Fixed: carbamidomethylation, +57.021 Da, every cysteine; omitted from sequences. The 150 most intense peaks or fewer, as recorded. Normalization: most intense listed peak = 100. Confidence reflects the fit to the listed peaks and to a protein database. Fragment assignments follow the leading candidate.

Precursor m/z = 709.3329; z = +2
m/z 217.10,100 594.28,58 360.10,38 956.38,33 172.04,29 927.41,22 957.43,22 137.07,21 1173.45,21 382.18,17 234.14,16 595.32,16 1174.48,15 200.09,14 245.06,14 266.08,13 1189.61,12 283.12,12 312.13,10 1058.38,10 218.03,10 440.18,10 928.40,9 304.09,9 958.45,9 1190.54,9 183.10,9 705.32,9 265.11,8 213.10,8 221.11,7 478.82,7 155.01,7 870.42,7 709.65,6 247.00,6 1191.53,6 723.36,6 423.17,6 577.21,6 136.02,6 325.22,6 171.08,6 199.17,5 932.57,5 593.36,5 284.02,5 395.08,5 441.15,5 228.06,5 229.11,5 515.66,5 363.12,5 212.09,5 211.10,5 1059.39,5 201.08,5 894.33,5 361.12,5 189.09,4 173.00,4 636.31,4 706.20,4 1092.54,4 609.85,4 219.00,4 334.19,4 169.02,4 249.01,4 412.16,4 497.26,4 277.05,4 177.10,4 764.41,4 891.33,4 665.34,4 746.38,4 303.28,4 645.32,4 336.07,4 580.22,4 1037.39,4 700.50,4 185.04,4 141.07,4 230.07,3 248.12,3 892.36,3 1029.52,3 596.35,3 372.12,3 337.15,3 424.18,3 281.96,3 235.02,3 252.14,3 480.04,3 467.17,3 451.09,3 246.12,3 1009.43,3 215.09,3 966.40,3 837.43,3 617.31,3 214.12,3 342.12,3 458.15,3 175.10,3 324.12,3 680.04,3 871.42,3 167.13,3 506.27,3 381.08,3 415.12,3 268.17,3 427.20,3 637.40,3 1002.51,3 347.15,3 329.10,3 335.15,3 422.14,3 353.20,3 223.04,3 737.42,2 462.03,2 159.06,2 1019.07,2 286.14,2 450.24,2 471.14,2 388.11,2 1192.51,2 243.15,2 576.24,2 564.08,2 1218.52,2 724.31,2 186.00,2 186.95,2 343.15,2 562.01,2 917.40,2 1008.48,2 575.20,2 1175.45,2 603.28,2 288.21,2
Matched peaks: 155.01 -> y1 +K(+8) | 283.12 -> y2 +Q | 382.18 -> y3 +V | 497.26 -> y4 +D | 594.28 -> y5 +P | 723.36 -> y6 +E | 870.42 -> y7 +F | 927.41 -> y8 +G | 1058.38 -> y9 +M | 1173.45 -> y10 +D | 245.06 -> b2 +MI | 360.10 -> b3 +D | 137.07 -> y1-H2O | 265.11 -> y2-H2O | 266.08 -> y2-NH3 | 576.24 -> y5-H2O | 577.21 -> y5-NH3 | 705.32 -> y6-H2O | 342.12 -> b3-H2O | 217.10 -> a2 | 361.12 -> b3 M+1 | 595.32 -> y5 M+1 | 724.31 -> y6 M+1 | 871.42 -> y7 M+1 | 928.40 -> y8 M+1 | 1059.39 -> y9 M+1 | 1174.48 -> y10 M+1
Putative IDs:
1. MIDMGFEPDVQK(+8) - almost certain
Molecular formula: C55[13C]6H96N12[15N]2O20S2 | Calculated monoisotopic mass: 1416.6509 Da | Precursor error: +0.3 ppm | Matched intensity: 43% | Bond coverage: 10 of 11 | Source protein: Probable ATP-dependent RNA helicase DDX23 (DDX23, Q9BUQ8) | Residues: 554-565 | Stretches of unproven order: M1-I2

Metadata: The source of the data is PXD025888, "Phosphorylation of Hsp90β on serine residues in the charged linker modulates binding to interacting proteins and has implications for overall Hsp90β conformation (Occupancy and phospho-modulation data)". Biological source: Homo sapiens. Instrument = Orbitrap Fusion. MS2 resolution: low (0.5 m/z tolerance).